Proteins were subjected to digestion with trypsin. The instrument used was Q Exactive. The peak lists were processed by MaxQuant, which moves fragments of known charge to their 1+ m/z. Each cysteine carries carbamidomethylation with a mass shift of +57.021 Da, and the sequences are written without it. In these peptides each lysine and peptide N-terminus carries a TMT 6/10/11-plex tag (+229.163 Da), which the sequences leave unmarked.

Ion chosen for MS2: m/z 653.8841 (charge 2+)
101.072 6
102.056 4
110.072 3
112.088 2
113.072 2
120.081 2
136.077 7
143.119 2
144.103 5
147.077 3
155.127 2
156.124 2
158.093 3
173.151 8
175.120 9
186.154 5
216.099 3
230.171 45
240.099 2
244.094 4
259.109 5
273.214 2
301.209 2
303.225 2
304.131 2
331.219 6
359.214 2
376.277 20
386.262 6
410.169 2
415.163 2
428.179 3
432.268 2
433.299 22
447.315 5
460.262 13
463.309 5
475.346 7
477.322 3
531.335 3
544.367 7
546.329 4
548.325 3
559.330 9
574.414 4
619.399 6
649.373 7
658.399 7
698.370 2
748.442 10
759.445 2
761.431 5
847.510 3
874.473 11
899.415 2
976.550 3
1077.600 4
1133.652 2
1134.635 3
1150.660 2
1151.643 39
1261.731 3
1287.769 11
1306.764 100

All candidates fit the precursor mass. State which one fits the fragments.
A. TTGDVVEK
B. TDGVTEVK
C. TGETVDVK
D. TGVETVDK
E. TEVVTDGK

Best fit: E

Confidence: 0.99
Annotated peaks: y1+ +K 376.277, y2+ +G 433.299, y3+ +D 548.325, y4+ +T 649.373, y5+ +V 748.442, y6+ +V 847.510, y7+ +E 976.550, b1+ +T 331.219, b2+ +E 460.262, b3+ +V 559.330, b4+ +V 658.399, b5+ +T 759.445, b6+ +D 874.473, a1+ 303.225, a2+ 432.268, a3+ 531.335, parent+ 1306.764, E immonium 102.056, intact tag 230.171